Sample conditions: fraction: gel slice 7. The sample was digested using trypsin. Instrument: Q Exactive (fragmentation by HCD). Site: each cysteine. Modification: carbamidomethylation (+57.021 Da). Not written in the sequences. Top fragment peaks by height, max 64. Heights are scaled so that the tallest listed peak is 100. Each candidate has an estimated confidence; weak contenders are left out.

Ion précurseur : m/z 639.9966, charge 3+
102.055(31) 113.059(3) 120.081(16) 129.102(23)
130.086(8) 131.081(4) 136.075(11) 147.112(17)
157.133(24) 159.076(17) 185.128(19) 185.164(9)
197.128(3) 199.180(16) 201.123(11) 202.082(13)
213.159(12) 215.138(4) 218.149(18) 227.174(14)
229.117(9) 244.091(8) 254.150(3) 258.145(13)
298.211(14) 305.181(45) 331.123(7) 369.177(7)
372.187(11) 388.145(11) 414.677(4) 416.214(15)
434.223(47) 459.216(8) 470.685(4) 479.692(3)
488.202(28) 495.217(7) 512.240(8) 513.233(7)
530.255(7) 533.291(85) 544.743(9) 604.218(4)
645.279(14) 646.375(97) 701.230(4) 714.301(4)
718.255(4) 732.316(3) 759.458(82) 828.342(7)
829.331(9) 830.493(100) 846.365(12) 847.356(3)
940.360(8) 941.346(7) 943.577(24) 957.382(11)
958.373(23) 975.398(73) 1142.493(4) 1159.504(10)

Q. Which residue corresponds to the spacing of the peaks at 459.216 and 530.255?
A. Subtraction gives 71.039, which matches the residue mass of alanine (A) (71.037).

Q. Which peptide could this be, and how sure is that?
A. TGVNSADSNELALLVESAK, probability 99%

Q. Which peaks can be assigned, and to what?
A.
147.11 → y1+
218.15 → y2+
305.18 → y3+
434.22 → y4+
533.29 → y5+
646.38 → y6+
759.46 → y7+
830.49 → y8+
943.58 → y9+
159.08 → b2+
258.15 → b3+
372.19 → b4+
459.22 → b5+
530.26 → b6+
645.28 → b7+
732.32 → b8+
975.40 → b10+
129.10 → y1-H2O+
130.09 → y1-NH3+
201.12 → y2-NH3+
416.21 → y4-H2O+
512.24 → b6-H2O+
513.23 → b6-NH3+
714.30 → b8-H2O+
828.34 → b9-H2O+
829.33 → b9-NH3+
957.38 → b10-H2O+
958.37 → b10-NH3+
1142.49 → b12-NH3+
131.08 → a2+
157.13 → LA-CO internal
185.13 → LA internal
185.16 → LV-CO internal
199.18 → LL-CO internal
202.08 → NS internal
213.16 → LV internal
227.17 → LL internal
229.12 → VE internal
244.09 → NE internal
298.21 → LAL internal
331.12 → SNE internal
388.15 → NSAD internal
102.06 → immonium E

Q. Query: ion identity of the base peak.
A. The peak at m/z 830.493 comes from y8+, that is, the last 8 residues (ALLVESAK), charge 1+.

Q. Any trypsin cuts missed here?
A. No missed cleavages.